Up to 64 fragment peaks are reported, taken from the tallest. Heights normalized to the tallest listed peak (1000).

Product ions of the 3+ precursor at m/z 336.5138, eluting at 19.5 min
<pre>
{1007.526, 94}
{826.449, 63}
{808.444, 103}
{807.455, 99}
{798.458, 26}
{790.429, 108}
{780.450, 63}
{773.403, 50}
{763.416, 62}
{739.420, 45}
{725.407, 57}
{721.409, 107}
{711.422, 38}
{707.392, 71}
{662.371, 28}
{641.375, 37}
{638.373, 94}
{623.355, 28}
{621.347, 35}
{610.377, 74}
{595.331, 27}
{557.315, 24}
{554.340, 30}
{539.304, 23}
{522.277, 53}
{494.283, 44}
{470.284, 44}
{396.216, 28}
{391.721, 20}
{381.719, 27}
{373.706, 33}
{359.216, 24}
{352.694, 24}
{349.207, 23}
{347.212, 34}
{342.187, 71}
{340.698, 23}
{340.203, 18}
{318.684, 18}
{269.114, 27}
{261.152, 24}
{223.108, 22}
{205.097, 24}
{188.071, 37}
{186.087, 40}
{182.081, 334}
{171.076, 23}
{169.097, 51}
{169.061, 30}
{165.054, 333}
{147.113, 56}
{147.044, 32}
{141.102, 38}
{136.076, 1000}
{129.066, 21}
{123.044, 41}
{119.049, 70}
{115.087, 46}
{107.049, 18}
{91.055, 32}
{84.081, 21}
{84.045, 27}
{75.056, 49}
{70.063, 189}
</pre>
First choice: GQRKPATSY
ID confidence: 99%
Elemental formula: C43H70N14O14
Calculated monoisotopic mass: 1006.5196 Da
Precursor mass error: -0.0 ppm
Share of listed intensity explained: 57%
Bonds covered: 6 of 8
Protein: Large ribosomal subunit protein eL28 (RPL28, P46779)
Taxon: Homo sapiens
Observed mass: 1006.520 Da
Stretches of unproven order: G1-Q2, P5-A6
Peaks accounted for:
imm P 70.063
imm Q-NH3 84.045
imm K-NH3 84.081
imm Y 136.076
PA-CO internal 141.102
b2-NH3 169.061
PA internal 169.097
y1 182.081
b2 186.087
y2 269.114
b3 342.187
b4 470.284
a6 610.377
b6-NH3 621.347
b6 638.373
a7 711.422
b7-H2O 721.409
b7 739.420
a8 798.458
b8-H2O 808.444
b8 826.449
precursor 1007.526

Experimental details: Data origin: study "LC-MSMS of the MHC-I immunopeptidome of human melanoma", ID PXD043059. Source organism: Homo sapiens. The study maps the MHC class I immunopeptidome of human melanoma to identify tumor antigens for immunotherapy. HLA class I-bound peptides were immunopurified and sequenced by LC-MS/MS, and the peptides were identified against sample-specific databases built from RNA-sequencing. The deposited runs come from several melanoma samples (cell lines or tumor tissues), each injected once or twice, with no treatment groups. Conditions of this sample: extract: MHC class I immunoprecipitated peptides. No enzymatic digestion preceded the measurement of these peptides. Recorded on orbitrap.